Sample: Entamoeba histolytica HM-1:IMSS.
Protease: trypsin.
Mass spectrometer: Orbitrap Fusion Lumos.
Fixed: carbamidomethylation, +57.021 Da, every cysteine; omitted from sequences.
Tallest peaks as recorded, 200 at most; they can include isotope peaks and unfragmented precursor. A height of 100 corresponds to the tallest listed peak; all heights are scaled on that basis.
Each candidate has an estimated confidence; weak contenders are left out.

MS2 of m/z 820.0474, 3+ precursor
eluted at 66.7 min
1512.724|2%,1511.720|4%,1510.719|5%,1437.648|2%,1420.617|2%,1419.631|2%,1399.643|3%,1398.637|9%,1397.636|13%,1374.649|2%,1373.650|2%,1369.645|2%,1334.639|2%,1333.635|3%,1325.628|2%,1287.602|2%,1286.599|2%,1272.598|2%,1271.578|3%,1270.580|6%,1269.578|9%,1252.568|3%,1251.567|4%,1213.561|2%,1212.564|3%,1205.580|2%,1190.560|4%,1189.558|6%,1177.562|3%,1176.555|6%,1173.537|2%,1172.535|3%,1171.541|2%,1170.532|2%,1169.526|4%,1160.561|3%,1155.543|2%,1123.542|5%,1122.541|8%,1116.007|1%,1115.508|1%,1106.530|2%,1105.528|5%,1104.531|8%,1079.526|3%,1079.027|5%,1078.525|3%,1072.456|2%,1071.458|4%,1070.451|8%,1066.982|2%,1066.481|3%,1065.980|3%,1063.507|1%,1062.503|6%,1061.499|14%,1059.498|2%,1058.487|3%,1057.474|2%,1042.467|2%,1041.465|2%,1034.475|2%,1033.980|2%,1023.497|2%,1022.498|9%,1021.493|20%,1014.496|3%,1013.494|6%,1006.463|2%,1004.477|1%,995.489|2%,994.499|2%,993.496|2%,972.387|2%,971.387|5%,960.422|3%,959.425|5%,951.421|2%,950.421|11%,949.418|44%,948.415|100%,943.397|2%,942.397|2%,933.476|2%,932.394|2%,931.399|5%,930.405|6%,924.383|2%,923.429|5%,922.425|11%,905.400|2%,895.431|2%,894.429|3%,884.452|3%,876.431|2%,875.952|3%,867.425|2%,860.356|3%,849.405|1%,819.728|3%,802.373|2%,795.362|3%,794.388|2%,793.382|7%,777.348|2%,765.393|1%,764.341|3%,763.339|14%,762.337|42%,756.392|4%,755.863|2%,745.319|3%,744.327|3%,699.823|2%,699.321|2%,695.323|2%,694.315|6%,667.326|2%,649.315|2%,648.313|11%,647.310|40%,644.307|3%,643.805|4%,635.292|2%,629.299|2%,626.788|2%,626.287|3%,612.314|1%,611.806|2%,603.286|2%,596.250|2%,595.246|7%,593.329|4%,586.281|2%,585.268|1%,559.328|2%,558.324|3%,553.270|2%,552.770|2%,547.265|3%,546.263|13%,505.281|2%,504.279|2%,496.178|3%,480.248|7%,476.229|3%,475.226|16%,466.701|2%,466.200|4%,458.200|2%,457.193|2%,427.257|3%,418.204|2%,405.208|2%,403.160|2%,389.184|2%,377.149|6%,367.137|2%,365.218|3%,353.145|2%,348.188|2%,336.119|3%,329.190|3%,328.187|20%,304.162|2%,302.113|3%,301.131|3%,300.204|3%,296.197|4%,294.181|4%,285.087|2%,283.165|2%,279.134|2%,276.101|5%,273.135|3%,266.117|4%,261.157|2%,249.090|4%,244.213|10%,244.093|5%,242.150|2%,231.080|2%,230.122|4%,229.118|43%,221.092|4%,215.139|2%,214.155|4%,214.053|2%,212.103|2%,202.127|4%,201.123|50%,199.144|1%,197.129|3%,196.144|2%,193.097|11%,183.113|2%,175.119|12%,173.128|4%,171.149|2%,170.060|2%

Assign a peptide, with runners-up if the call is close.
DLVVDNHEVTM(ox)QIWDTAGNER (near certain, 99%)

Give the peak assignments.
175.119 -> y1, 304.162 -> y2, 418.204 -> y3, 475.226 -> y4, 546.263 -> y5, 647.310 -> y6, 762.337 -> y7, 948.415 -> y8, 1061.499 -> y9, 1189.558 -> y10, 1437.648 -> y12, 1065.980 -> y18(2+), 1115.508 -> y19(2+), 229.118 -> b2, 328.187 -> b3, 427.257 -> b4, 793.382 -> b7, 922.425 -> b8, 1021.493 -> b9, 1122.541 -> b10, 1269.578 -> b11, 635.292 -> b11(2+), 1397.636 -> b12, 699.321 -> b12(2+), 1510.719 -> b13, 755.863 -> b13(2+), 629.299 -> y6-H2O, 744.327 -> y7-H2O, 930.405 -> y8-H2O, 466.200 -> y8-NH3(2+), 1172.535 -> y10-NH3, 586.281 -> y10-H2O(2+), 1272.598 -> y11-CH4SO, 1373.650 -> y12-CH4SO, 1419.631 -> y12-H2O, 1420.617 -> y12-NH3, 1033.980 -> y18-CH4SO(2+), 1057.474 -> y18-NH3(2+), 905.400 -> b8-NH3, 1104.531 -> b10-H2O, 552.770 -> b10-H2O(2+), 1205.580 -> b11-CH4SO, 1251.567 -> b11-H2O, 626.287 -> b11-H2O(2+), 1333.635 -> b12-CH4SO, 201.123 -> a2, 765.393 -> a7, 894.429 -> a8, 993.496 -> a9, 1369.645 -> a12, 171.149 -> VV-CO internal, 199.144 -> VV internal, 214.155 -> QI-CO internal, 231.080 -> TM(ox)-H2O internal, 242.150 -> QI internal, 244.093 -> NE internal, 249.090 -> TM(ox) internal, 276.101 -> M(ox)Q internal, 302.113 -> WD internal, 367.137 -> DNH internal, 377.149 -> TM(ox)Q internal, 389.184 -> M(ox)QI internal, 403.160 -> WDT internal, 496.178 -> DNHE internal, 202.127 -> a2 iso1, 230.122 -> b2 iso1, 329.190 -> b3 iso1, 466.701 -> y8-NH3(2+) iso1, 476.229 -> y4 iso1, 547.265 -> y5 iso1, 553.270 -> b10-H2O(2+) iso1, 626.788 -> b11-H2O(2+) iso1, 648.313 -> y6 iso1, 649.315 -> y6 iso2, 699.823 -> b12(2+) iso1, 763.339 -> y7 iso1, 764.341 -> y7 iso2, 794.388 -> b7 iso1, 895.431 -> a8 iso1, 923.429 -> b8 iso1, 949.418 -> y8 iso1, 950.421 -> y8 iso2, 951.421 -> y8 iso3, 994.499 -> a9 iso1, 1022.498 -> b9 iso1, 1023.497 -> b9 iso2, 1034.475 -> y18-CH4SO(2+) iso1, 1062.503 -> y9 iso1, 1063.507 -> y9 iso2, 1066.481 -> y18(2+) iso1, 1066.982 -> y18(2+) iso2, 1105.528 -> b10-H2O iso1, 1106.530 -> b10-H2O iso2, 1116.007 -> y19(2+) iso1, 1123.542 -> b10 iso1, 1173.537 -> y10-NH3 iso1, 1190.560 -> y10 iso1, 1252.568 -> b11-H2O iso1, 1270.580 -> b11 iso1, 1271.578 -> b11 iso2, 1334.639 -> b12-CH4SO iso1, 1374.649 -> y12-CH4SO iso1, 1398.637 -> b12 iso1, 1399.643 -> b12 iso2, 1511.720 -> b13 iso1, 1512.724 -> b13 iso2

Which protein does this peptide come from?
Small GTPase Rab7A (EHI_192810, A0A8U0WPK6), residues 48 to 68.